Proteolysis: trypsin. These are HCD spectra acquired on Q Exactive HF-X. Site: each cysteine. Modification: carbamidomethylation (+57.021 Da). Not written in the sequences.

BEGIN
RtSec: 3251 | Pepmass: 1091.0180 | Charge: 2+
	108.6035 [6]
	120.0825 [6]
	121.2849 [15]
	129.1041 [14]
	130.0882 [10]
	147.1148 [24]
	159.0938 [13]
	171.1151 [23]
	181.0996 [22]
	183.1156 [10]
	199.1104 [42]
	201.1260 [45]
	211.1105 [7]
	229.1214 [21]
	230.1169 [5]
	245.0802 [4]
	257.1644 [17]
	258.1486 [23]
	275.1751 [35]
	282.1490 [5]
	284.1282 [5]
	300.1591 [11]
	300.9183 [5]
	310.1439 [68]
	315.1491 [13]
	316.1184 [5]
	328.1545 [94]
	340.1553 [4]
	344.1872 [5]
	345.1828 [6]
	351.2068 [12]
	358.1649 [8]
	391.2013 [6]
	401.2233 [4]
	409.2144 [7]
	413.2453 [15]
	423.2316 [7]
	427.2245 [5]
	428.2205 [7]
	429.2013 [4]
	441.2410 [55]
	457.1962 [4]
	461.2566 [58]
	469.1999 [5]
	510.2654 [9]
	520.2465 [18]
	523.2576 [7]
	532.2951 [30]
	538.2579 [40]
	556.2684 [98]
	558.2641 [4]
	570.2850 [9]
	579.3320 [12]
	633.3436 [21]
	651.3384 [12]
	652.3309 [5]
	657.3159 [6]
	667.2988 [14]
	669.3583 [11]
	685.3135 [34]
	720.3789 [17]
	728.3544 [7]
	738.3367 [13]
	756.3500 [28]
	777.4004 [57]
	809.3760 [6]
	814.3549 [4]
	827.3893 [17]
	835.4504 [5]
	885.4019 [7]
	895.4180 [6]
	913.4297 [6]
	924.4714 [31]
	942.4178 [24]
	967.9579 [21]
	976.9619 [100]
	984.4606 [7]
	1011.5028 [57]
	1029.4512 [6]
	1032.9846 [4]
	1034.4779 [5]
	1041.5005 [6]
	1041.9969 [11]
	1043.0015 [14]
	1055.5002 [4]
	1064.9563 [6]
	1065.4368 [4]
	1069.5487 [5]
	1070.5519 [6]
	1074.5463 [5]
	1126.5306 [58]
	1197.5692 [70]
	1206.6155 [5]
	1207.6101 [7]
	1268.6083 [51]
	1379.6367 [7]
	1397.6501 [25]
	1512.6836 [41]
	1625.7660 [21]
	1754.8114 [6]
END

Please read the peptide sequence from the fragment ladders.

The precursor sits at m/z 1091.0180 with charge 2+, so the neutral mass is 2180.021 Da.

y series, C-terminal residue first, counted from water plus a proton (19.018):
y1 147.1148: +128.0970 = K
y2 275.1751: +128.0603 = Q
y3 461.2566: +186.0815 = W
y4 532.2951: +71.0385 = A
y5 633.3436: +101.0485 = T
y6 720.3789: +87.0353 = S
y7 777.4004: +57.0215 = G
y8 924.4714: +147.0710 = F
y9 1011.5028: +87.0314 = S
y10 1126.5306: +115.0278 = D
y11 1197.5692: +71.0386 = A
y12 1268.6083: +71.0391 = A
y13 1397.6501: +129.0418 = E
y14 1512.6836: +115.0335 = D
y15 1625.7660: +113.0824 = L/I
y16 1754.8114: +129.0454 = E
From the last y ion to the intact peptide (MH+): 426.22 = a gap, not read here

b series read N-terminus first; origin at a proton (1.007):
b2 229.1214: +228.1141 = perhaps D + L/I, or E + V (order unknown)
b4 427.2245: +198.1031 = perhaps P + T (order unknown)
b5 556.2684: +129.0439 = E
b6 669.3583: +113.0899 = L/I
b8 913.4297: +244.0714 = perhaps D + E, or M(+15.99) + P (order unknown)
b9 984.4606: +71.0309 = A
b10 1055.5002: +71.0396 = A

Sequence with mass gaps: [gap 228.1141][gap 198.1031]ELDEAADSFGSTAWQK. Each L may be isoleucine.

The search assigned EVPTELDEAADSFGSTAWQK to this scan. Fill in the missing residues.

EV accounts for the 228.1141 gap (calc. 228.111).
PT accounts for the 198.1031 gap (calc. 198.100).
Total: 2179.991 Da calculated, 2180.021 Da from the precursor.

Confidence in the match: 99%
Explained peaks:
| m/z | ion |
|---|---|
| 120.08 | imm(F) |
| 129.10 | y1-H2O |
| 130.09 | y1-NH3 |
| 147.11 | y1 |
| 159.09 | imm(W) |
| 171.12 | int PT-CO |
| 181.10 | int PT-H2O |
| 199.11 | int PT |
| 201.13 | a2 |
| 211.11 | b2-H2O |
| 229.12 | b2 |
| 245.08 | int DE |
| 257.16 | y2-H2O |
| 258.15 | y2-NH3 |
| 275.18 | y2 |
| 310.14 | int PTE-H2O |
| 315.15 | int WQ |
| 316.12 | int DEA |
| 328.15 | int PTE |
| 340.16 | int ELD-H2O |
| 344.19 | int TEL |
| 358.16 | int ELD |
| 409.21 | b4-H2O |
| 427.22 | b4 |
| 429.20 | int LDEA |
| 441.24 | int PTEL |
| 461.26 | y3 |
| 532.30 | y4 |
| 538.26 | b5-H2O |
| 556.27 | b5 |
| 633.34 | y5 |
| 651.34 | b6-H2O |
| 669.36 | b6 |
| 685.31 | int PTELDE |
| 720.38 | y6 |
| 777.40 | y7 |
| 895.42 | b8-H2O |
| 913.43 | b8 |
| 924.47 | y8 |
| 967.96 | y18-H2O 2+ |
| 976.96 | y18 2+ |
| 984.46 | b9 |
| 1011.50 | y9 |
| 1055.50 | b10 |
| 1126.53 | y10 |
| 1197.57 | y11 |
| 1268.61 | y12 |
| 1379.64 | y13-H2O |
| 1397.65 | y13 |
| 1512.68 | y14 |
| 1625.77 | y15 |
| 1754.81 | y16 |